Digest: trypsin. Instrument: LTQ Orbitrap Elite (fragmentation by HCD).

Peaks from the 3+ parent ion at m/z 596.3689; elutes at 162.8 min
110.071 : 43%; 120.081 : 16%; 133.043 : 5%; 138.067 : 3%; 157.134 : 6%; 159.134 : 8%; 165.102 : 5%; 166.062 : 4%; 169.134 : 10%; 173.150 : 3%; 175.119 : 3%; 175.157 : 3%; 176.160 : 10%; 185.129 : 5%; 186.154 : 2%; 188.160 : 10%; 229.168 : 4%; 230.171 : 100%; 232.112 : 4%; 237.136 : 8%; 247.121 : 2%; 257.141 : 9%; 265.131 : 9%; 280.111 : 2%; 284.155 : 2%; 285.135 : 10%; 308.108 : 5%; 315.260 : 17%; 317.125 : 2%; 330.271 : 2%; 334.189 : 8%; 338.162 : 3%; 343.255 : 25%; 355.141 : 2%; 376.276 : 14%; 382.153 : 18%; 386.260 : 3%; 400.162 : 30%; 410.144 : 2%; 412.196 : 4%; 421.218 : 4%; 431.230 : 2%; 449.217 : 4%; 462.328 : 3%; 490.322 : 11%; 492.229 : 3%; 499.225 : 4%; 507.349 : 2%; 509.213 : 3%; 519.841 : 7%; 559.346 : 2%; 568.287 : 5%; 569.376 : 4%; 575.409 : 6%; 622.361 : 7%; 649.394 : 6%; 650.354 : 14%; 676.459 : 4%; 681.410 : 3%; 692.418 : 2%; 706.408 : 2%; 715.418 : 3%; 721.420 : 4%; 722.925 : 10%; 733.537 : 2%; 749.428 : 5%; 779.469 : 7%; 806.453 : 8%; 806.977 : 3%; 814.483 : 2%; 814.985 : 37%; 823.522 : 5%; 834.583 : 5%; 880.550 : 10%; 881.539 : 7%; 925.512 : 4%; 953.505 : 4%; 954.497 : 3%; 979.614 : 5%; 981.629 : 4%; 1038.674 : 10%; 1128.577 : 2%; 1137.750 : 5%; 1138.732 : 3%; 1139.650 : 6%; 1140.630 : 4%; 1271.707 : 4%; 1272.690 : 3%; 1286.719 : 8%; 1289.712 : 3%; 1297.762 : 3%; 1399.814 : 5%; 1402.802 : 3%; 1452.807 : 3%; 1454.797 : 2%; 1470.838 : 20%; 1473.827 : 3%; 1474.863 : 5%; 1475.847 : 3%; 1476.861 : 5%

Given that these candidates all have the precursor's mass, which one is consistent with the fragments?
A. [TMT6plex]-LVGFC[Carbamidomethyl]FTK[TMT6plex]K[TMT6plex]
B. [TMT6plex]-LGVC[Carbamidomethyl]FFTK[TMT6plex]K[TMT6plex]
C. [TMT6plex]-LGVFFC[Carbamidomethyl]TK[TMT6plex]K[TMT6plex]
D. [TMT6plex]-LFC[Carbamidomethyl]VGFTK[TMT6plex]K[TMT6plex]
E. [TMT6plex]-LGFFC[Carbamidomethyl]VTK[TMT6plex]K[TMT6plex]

[TMT6plex]-LFC[Carbamidomethyl]VGFTK[TMT6plex]K[TMT6plex], labeled D. Matched b and y ions stand at 8 for A, 8 for B, 7 for C, 17 for D and 7 for E.

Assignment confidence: almost certain, 99%
Annotated peaks: whole tag (230.171); b1 (343.255); a1 (315.260); imm(F) (120.081); y1 (376.276); b3 (650.354); b2 (490.322); y8 2+ (722.925); y5 (1038.674); b5 (806.453); a3 (622.361); y5 2+ (519.841); y7 2+ (649.394); y3 (834.583); b4 (749.428); imm(C(cam)) (133.043); y6 (1137.750); y6 2+ (569.376); b6 (953.505); y7 (1297.762); a2 (462.328); y2 (733.537); b8 2+ (706.408)